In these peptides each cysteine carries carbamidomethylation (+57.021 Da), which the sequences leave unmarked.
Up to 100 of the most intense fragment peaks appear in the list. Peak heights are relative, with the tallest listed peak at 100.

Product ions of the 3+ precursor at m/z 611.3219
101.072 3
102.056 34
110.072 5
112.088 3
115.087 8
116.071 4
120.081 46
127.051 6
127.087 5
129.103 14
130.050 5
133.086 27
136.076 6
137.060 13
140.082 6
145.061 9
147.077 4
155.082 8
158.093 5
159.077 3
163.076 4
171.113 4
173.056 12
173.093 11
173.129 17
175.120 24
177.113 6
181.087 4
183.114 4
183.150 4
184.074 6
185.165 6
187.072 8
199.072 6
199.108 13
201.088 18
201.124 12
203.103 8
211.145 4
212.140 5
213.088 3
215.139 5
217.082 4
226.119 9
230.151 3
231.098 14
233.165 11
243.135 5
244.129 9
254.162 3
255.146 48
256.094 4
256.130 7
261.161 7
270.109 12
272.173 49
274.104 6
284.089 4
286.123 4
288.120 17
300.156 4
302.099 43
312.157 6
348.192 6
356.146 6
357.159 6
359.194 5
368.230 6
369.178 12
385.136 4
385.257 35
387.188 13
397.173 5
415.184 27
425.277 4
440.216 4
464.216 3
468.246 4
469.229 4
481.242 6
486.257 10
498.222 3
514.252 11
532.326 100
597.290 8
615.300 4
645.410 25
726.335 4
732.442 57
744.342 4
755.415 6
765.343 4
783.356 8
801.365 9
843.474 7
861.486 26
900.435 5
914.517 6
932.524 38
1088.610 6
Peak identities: 175.120 (y1+); 272.173 (y2+); 385.257 (y3+); 532.326 (y4+); 645.410 (y5+); 732.442 (y6+); 861.486 (y7+); 932.524 (y8+); 1088.610 (y10+); 173.056 (b2+); 302.099 (b3+); 415.184 (b4+); 514.252 (b5+); 615.300 (b6+); 744.342 (b7+); 801.365 (b8+); 900.435 (b9+); 158.093 (y1-NH3+); 254.162 (y2-H2O+); 255.146 (y2-NH3+); 368.230 (y3-NH3+); 843.474 (y7-H2O+); 914.517 (y8-H2O+); 284.089 (b3-H2O+); 397.173 (b4-H2O+); 597.290 (b6-H2O+); 726.335 (b7-H2O+); 783.356 (b8-H2O+); 145.061 (a2+); 274.104 (a3+); 387.188 (a4+); 486.257 (a5+); 159.077 (int. GE-CO); 171.113 (int. VA); 173.093 (int. AE-CO); 173.129 (int. VT-CO); 183.114 (int. VT-H2O); 183.150 (int. LP-CO); 187.072 (int. GE); 199.072 (int. ES-H2O); 201.088 (int. AE); 201.124 (int. VT); 203.103 (int. TE-CO); 211.145 (int. LP); 213.088 (int. TE-H2O); 215.139 (int. EL-CO); 217.082 (int. ES); 231.098 (int. TE); 233.165 (int. LF-CO); 243.135 (int. EL); 261.161 (int. LF); 270.109 (int. TEG-H2O); 288.120 (int. TEG); 300.156 (int. GEL); 348.192 (int. SLF); 102.056 (immonium E); 112.088 (immonium R-NH3); 120.081 (immonium F)
Assignment: N(+0.98)GELVTEGVAESLFLPR
Conf.: 99%
Modifications: deamidation on N1 | Calculated monoisotopic mass: 1830.9363 Da | Cleavages seen: 15 of 16 | Protein: HLA class II histocompatibility antigen, DP alpha 1 chain (HLA-DPA1, P20036) | Taxon: Homo sapiens | Observed mass: 1830.944 Da

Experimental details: Origin (species): Homo sapiens. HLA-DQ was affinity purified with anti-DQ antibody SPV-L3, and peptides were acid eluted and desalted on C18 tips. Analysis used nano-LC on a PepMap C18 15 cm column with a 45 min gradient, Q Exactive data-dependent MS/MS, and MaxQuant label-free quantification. The sample: strain: EBV-transformed B-lymphoblastoid cell line; material: cells; medium: RPMI with 10% fetal calf serum; extract: HLA-DQ bound peptides, anti-DQ affinity purification and acid elution; method: nano-LC C18, Q Exactive data-dependent acquisition, positive mode. Method used for fragmentation: HCD.